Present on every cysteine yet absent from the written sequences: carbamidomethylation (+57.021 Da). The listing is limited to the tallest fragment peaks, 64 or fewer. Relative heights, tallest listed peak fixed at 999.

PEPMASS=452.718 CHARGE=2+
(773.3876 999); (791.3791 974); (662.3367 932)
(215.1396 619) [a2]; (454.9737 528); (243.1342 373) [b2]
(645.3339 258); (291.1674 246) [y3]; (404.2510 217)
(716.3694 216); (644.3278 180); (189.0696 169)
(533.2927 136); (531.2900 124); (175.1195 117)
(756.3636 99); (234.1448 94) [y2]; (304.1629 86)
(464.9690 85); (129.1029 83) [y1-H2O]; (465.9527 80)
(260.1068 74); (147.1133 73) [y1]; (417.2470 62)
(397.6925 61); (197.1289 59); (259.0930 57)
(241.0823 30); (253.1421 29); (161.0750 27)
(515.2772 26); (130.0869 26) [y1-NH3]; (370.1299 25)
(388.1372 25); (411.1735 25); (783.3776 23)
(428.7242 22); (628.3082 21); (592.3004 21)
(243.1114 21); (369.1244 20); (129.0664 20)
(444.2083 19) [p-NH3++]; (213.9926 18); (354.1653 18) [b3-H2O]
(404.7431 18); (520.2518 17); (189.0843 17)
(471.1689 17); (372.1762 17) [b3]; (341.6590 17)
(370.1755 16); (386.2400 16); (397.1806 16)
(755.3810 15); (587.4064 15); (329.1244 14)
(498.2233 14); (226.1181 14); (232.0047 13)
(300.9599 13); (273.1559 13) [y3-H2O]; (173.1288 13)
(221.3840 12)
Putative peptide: LEEQNGSK [65%]
Neutral mass: 903.421 Da

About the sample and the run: Sample: Homo sapiens. Proteolysis: trypsin. MS/MS fragmentation: HCD.